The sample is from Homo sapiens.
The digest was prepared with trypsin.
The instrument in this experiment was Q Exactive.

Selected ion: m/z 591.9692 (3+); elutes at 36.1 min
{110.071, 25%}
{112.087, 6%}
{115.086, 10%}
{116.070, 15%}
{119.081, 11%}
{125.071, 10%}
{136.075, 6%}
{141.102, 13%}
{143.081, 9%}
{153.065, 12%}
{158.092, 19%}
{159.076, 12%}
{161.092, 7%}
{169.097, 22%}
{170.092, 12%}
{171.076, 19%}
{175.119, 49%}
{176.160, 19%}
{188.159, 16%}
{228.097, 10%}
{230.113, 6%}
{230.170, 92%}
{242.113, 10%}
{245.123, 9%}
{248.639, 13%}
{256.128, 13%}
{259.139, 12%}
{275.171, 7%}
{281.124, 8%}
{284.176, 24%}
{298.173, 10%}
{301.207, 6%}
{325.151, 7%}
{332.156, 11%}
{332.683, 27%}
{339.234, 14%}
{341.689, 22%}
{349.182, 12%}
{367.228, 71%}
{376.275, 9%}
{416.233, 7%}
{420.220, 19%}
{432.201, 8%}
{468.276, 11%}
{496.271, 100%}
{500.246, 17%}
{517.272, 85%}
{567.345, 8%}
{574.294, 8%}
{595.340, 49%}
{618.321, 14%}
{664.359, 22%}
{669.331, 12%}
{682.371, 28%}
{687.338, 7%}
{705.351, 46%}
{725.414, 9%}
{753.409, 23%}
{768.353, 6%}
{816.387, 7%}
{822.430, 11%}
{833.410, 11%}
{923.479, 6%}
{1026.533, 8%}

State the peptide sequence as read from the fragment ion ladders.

In neutral form, the 3+ precursor at m/z 591.9692 has a mass of 1772.886 Da.

y-ion ladder, read starting at the C-terminus, from H2O plus a proton (19.018):
y1 175.119: +156.101 = R
y3 349.182: +174.063 = maybe S + S
y4 420.220: +71.038 = A
y5 517.272: +97.052 = P
y6 618.321: +101.049 = T
y7 705.351: +87.030 = S
y8 833.410: +128.059 = Q
Gap from the last y ion to MH+: 940.48 = a gap, not read here

b ladder, starting at 1.007 for a proton, read from the N-terminus:
b1 367.228: +366.221 = H with the terminal +229.16
b2 496.271: +129.043 = E
b3 595.340: +99.069 = V
b4 682.371: +87.031 = S
b5 753.409: +71.038 = A

b 753.409 plus y 833.410 differs from the neutral mass plus two protons by 188.08 = perhaps G + M, or S + T (order unknown)

Result: [+229.1629]-HEVSA<188.08>QSTPA<174.063>R, incomplete where a mass is shown.

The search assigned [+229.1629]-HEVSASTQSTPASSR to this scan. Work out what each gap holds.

- ST: calculated 188.080, observed 188.08
- SS: calculated 174.064, observed 174.063
Its calculated mass is 1772.886 Da, and the precursor gives 1772.886.

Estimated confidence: confident, 99%
Assigned peaks:
ion	m/z
y1	175.119
y3	349.182
y4	420.220
y5	517.272
y5^2+	259.139
y6	618.321
y7	705.351
y8	833.410
b1	367.228
b2	496.271
b2^2+	248.639
b3	595.340
b3^2+	298.173
b4	682.371
b4^2+	341.689
b5	753.409
y1-NH3	158.092
y2-NH3	245.123
y3-NH3	332.156
y5-NH3	500.246
y7-H2O	687.338
y8-NH3	816.387
b4-H2O	664.359
b4-H2O^2+	332.683
b6-H2O	822.430
b7-H2O	923.479
b11-NH3^2+	669.331
a1	339.234
a2	468.276
a3	567.345
a5	725.414
int. PA-CO	141.102
int. SA	159.076
int. PA	169.097
int. TQ	230.113
int. PAS	256.128
immonium H	110.071
immonium R-NH3	112.087
whole tag	230.170